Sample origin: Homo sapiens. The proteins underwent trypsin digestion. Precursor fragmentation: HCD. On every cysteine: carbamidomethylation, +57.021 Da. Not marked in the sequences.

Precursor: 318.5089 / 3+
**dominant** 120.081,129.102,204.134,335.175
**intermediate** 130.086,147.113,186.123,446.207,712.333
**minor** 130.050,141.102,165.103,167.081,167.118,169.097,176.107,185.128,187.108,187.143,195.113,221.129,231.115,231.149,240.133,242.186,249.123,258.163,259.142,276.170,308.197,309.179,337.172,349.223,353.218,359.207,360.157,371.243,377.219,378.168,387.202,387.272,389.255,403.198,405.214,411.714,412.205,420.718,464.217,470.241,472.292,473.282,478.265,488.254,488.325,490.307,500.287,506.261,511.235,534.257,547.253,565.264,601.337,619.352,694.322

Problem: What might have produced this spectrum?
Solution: LKFTEMGK
Confidence: firm

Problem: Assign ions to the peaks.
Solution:
147.11 y1
204.13 y2
335.18 y3
464.22 y4
565.26 y5
712.33 y6
420.72 y7++
242.19 b2
389.26 b3
490.31 b4
129.10 y1-H2O
130.09 y1-NH3
187.11 y2-NH3
446.21 y4-H2O
547.25 y5-H2O
694.32 y6-H2O
411.71 y7-H2O++
412.21 y7-NH3++
371.24 b3-H2O
186.12 b3-H2O++
472.29 b4-H2O
601.34 b5-H2O
221.13 internal FT-CO
231.12 internal FT-H2O
249.12 internal FT
276.17 internal KF
359.21 internal KFT-H2O
360.16 internal FTE-H2O
377.22 internal KFT
378.17 internal FTE
506.26 internal KFTE
120.08 imm. F